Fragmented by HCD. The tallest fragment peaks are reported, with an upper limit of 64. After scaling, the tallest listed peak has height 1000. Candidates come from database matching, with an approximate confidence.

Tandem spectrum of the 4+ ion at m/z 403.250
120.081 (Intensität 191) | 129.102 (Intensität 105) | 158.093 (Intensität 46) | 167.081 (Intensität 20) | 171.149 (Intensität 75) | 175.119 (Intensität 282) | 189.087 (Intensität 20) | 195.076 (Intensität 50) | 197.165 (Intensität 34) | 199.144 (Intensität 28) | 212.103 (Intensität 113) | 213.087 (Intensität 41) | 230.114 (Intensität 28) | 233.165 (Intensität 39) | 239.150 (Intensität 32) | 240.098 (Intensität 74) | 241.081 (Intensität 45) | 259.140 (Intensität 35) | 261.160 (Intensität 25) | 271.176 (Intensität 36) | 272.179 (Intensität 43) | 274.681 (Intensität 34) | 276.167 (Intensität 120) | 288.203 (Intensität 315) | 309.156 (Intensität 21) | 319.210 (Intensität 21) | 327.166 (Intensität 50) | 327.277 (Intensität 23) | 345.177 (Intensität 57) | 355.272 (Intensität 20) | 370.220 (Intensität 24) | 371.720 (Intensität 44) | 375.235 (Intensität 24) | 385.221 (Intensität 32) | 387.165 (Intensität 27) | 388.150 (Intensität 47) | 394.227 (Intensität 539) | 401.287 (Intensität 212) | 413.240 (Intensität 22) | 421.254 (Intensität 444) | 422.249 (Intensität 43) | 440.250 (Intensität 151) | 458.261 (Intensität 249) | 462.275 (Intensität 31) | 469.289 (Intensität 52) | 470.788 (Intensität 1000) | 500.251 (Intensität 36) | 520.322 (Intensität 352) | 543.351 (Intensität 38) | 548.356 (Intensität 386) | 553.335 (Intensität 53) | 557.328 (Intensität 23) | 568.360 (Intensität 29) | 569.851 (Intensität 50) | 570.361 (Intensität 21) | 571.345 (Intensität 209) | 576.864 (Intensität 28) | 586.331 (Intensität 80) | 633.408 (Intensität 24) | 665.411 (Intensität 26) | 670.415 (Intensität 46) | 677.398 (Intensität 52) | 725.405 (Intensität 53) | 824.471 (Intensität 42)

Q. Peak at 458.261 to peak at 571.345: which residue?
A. Here the gap is 113.084, a match for leucine or isoleucine (L/I) with its residue mass of 113.084.

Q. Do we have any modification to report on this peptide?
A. No.

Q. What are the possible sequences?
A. DTKLIVVVRNPVTR
Assignment confidence: 0.99

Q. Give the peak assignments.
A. y1-NH3 (158.093), int VV-CO (171.149), y1 (175.119), a2 (189.087), int VV (199.144), int NP (212.103), y2-NH3 (259.140), y2 (276.167), b3-H2O (327.166), b3 (345.177), int KLI (355.272), int VRN (370.220), y6++ (371.720), y3 (375.235), y7++ (421.254), b4-H2O (440.250), b4 (458.261), y8-NH3++ (462.275), int VVRN (469.289), y8++ (470.788), y9++ (520.322), a5 (543.351), b5-H2O (553.335), b10++ (569.851), b5 (571.345), y10++ (576.864), y5 (586.331), y11++ (633.408), b6 (670.415), y6-NH3 (725.405), y7-NH3 (824.471)